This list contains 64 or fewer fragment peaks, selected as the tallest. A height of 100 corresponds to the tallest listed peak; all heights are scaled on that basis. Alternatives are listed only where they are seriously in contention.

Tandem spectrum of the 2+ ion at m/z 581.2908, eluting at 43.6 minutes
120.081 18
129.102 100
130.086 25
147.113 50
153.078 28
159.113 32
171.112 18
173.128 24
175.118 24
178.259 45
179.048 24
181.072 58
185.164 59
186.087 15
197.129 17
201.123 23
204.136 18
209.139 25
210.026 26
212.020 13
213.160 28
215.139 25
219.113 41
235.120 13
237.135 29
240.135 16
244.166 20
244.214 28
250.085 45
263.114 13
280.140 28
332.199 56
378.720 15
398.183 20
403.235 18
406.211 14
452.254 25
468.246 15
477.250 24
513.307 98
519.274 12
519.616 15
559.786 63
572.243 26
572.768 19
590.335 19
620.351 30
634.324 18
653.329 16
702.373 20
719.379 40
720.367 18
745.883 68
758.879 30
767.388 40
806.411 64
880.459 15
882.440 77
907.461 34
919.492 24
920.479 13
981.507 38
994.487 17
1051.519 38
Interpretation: [Carbamyl]-HVYEIAC[Carbamidomethyl]VK
Estimated confidence: 90%
Monoisotopic mass: 1160.5648 Da | Protein's organism: Mus musculus | Neutral mass: 1160.567 Da | Residues whose order the peaks leave open: C7-V8
Identified fragments: 129.102 -> y1-18 | 130.086 -> y1-17 | 147.113 -> y1 | 153.078 -> a1 | 181.072 -> b1 | 280.140 -> b2 | 406.211 -> y3 | 477.250 -> y4 | 572.243 -> b4 | 590.335 -> y5 | 719.379 -> y6 | 882.440 -> y7 | 981.507 -> y8

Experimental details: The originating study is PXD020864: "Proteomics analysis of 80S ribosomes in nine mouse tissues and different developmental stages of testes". The sample was prepared from Mus musculus. Recorded for this sample: material: kidney; time: adult; extract: 80S ribosome (monosome) proteins. Proteins were subjected to digestion with trypsin. Fragmentation: HCD; instrument: Orbitrap Fusion Lumos.